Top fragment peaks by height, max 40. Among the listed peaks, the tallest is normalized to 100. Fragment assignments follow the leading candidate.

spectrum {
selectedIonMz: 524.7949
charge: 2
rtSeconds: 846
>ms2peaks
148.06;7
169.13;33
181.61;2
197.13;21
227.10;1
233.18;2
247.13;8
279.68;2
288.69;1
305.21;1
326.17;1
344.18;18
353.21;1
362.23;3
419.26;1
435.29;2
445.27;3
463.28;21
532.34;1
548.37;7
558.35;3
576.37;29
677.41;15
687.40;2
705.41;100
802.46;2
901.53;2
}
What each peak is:
  148.06 y1 +E
  247.13 y2 +V
  344.18 y3 +P
  362.23 b1 +[+304.2071]-G
  463.28 b2 +T
  576.37 b3 +L
  705.41 b4 +E
  802.46 b5 +P
  901.53 b6 +V
  326.17 y3-H2O
  445.27 b2-H2O
  558.35 b3-H2O
  687.40 b4-H2O
  435.29 a2
  548.37 a3
  677.41 a4
  169.13 int PV-CO
  197.13 int PV
  227.10 int EP
  305.21 whole tag
Proposed peptides:
* [+304.2071]-GTLEPVE	0.99
Formula: C40[13C]7H78N8[15N]2O16
Theoretical neutral mass: 1047.5773 Da
Mass error: -1.9 ppm
Backbone bonds with an ion: 6 of 6
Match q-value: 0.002
Neutral mass: 1047.575 Da

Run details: Sample source (organism): Homo sapiens. Sample conditions: material: Merkel cell carcinoma cells. Digestion protease: trypsin. Fragmentation was carried out by HCD, with Orbitrap Eclipse as the instrument.